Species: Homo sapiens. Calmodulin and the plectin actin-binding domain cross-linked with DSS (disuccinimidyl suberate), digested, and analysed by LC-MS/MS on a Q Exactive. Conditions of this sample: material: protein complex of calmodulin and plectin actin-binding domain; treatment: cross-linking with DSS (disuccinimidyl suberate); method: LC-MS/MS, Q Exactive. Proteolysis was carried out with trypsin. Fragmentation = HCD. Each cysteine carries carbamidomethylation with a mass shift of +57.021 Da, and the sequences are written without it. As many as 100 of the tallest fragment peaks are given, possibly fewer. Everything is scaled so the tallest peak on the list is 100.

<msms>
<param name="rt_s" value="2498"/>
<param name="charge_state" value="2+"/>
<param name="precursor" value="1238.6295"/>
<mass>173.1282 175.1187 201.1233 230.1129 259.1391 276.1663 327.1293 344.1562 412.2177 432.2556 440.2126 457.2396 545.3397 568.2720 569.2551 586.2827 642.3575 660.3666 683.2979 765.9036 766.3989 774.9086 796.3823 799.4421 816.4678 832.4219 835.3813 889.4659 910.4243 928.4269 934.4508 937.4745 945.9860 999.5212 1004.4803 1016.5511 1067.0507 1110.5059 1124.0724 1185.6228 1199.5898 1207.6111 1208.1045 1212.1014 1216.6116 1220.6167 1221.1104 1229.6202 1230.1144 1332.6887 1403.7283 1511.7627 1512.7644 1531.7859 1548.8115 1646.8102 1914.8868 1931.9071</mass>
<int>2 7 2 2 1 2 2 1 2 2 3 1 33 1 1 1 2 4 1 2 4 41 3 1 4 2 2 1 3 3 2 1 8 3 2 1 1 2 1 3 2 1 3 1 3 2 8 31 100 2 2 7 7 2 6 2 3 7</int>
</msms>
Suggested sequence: QTNLENLDQAFSVAERDLGVTR (99%)
PTMs: none
Formula: C104H170N32O38
Theoretical neutral mass: 2475.2354 Da
Error: +3.7 ppm
Bond coverage: 13 of 21
From protein: Plectin (PLEC, Q15149)
Residues: 350-371
Observed mass: 2475.244 Da
Stretches of unproven order: Q1-T2, N6-L7, Q9-V13, A14-E15, G19-V20
Explained peaks: VT-CO internal 173.13, y1 175.12, VT internal 201.12, b2 230.11, y2-NH3 259.14, y2 276.17, b3-NH3 327.13, b3 344.16, y4 432.26, b4-NH3 440.21, b4 457.24, y5 545.34, b5-H2O 568.27, b5-NH3 569.26, b5 586.28, y6-H2O 642.36, y6 660.37, b6-NH3 683.30, y14-H2O++ 765.90, y14-NH3++ 766.40, y14++ 774.91, b7-NH3 796.38, y7-NH3 799.44, y7 816.47, y15++ 832.42, b8-H2O 910.42, b8 928.43, y17-NH3++ 937.47, y17++ 945.99, y9-NH3 999.52, y9 1016.55, y19++ 1067.05, b10-NH3 1110.51, y20++ 1124.07, y11-NH3 1185.62, precursor-H2O++ 1229.62, precursor-NH3++ 1230.11, y12-NH3 1332.69, y13-NH3 1403.73, y14-NH3 1531.79, y14 1548.81, y15-NH3 1646.81, b17-NH3 1914.89, b17 1931.91